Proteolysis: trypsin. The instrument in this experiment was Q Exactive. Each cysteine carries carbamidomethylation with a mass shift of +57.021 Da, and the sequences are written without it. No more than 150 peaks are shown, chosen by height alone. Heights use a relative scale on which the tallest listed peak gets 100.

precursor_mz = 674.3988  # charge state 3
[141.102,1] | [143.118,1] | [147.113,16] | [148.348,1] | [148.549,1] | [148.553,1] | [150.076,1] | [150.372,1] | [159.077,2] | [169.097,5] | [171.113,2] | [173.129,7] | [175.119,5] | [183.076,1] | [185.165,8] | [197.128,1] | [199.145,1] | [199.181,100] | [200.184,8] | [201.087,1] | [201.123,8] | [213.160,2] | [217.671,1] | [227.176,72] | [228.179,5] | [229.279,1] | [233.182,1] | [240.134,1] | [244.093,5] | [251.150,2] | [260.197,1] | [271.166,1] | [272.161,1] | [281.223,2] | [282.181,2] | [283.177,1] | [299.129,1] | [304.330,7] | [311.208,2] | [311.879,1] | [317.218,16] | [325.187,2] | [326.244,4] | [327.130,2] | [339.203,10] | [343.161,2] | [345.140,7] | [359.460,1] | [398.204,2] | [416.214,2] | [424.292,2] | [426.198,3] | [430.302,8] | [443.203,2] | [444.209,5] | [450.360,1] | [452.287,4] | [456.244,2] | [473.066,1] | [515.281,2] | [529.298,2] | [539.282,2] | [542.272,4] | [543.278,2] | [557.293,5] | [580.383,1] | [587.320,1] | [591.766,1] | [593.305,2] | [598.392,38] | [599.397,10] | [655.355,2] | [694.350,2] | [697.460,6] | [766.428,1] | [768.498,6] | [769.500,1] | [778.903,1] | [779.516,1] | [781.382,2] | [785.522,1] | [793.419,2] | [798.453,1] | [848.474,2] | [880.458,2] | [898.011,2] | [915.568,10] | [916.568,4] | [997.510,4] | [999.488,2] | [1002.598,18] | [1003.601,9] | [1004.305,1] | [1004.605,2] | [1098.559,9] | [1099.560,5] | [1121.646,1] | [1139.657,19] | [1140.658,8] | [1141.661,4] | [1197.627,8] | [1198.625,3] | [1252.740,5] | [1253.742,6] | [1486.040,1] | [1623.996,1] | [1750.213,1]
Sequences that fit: {"ILVTGADVLHSFAVPALGIK": 0.99}
Monoisotopic mass: 2020.1721 Da | Bond coverage: 13 of 19 | Order not fixed by the main ion series: T4-V8, P15-A16
Fragment matches:
m/z 141.102: internal-PA-CO
m/z 143.118: internal-AV-CO
m/z 147.113: y1
m/z 159.077: internal-TG
m/z 169.097: internal-PA
m/z 171.113: internal-AV
m/z 173.129: internal-VT-CO
m/z 185.165: internal-LV-CO
m/z 197.128: internal-VP
m/z 199.181: a2
m/z 200.184: a2 iso1
m/z 201.123: internal-VT
m/z 213.160: internal-LV
m/z 227.176: b2
m/z 228.179: b2 iso1
m/z 244.093: internal-GAD
m/z 251.150: internal-LH
m/z 260.197: y2
m/z 282.181: internal-PAL
m/z 317.218: y3
m/z 326.244: b3
m/z 339.203: internal-AVPA
m/z 343.161: internal-GADV
m/z 345.140: internal-TGAD
m/z 430.302: y4
m/z 443.203: internal-HSFA
m/z 452.287: internal-PALGI
m/z 598.392: y6
m/z 599.397: y6 iso1
m/z 697.460: y7
m/z 768.498: y8
m/z 769.500: y8 iso1
m/z 848.474: y17++
m/z 898.011: y18++
m/z 915.568: y9
m/z 916.568: y9 iso1
m/z 1002.598: y10
m/z 1003.601: y10 iso1
m/z 1004.605: y10 iso2
m/z 1121.646: y11-H2O
m/z 1139.657: y11
m/z 1140.658: y11 iso1
m/z 1141.661: y11 iso2
m/z 1252.740: y12
m/z 1253.742: y12 iso1